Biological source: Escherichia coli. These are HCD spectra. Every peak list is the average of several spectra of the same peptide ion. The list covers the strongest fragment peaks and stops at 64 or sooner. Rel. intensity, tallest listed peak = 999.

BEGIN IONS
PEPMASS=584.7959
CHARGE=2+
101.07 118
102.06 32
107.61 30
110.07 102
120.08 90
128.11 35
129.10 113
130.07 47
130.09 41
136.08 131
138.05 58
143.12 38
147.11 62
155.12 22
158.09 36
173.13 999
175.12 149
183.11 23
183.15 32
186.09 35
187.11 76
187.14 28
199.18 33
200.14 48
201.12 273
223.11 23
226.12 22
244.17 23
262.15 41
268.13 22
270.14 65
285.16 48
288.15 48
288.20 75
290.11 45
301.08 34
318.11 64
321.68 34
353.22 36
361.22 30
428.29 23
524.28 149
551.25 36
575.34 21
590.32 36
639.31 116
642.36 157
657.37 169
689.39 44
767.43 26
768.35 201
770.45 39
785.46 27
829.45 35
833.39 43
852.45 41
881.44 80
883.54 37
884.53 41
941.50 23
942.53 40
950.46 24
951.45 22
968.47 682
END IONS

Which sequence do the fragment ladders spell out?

A precursor at m/z 584.7959 with charge 2+ means a neutral mass of 1167.577 Da.

Series: y; read from: C-terminus; start: water plus a proton (19.018):
y1 175.12: +156.10 = R
y2 262.15: +87.03 = S
y3 361.22: +99.07 = V
y4 524.28: +163.06 = Y
y5 639.31: +115.03 = D
y6 768.35: +129.04 = E
y7 881.44: +113.09 = L/I
y8 968.47: +87.03 = S
Whole peptide (MH+) minus the last y ion: 200.11 = possibly L/I + S, or T + V (order not shown)

In the b series, reading runs from the N-terminus and begins at a proton (1.007):
b2 201.12: +200.11 = possibly L/I + S, or T + V (order not shown)
b3 288.15: +87.03 = S

These singly charged ions give only part of the sequence: [200.11]SLEDYVSR. L = Leu or Ile.

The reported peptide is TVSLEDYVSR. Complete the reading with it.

Gap 200.11 -> TV (200.116)
Calculated mass 1167.577 Da; observed 1167.577 Da.

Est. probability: 99%
Assigned peaks:
- imm. E, 102.06
- imm. Y, 136.08
- y1-NH3, 158.09
- a2, 173.13
- y1, 175.12
- b2-H2O, 183.11
- int(VS), 187.11
- b2, 201.12
- y2, 262.15
- b3-H2O, 270.14
- b3, 288.15
- y3, 361.22
- y4, 524.28
- y5, 639.31
- y6, 768.35
- y7, 881.44
- y8-H2O, 950.46
- y8, 968.47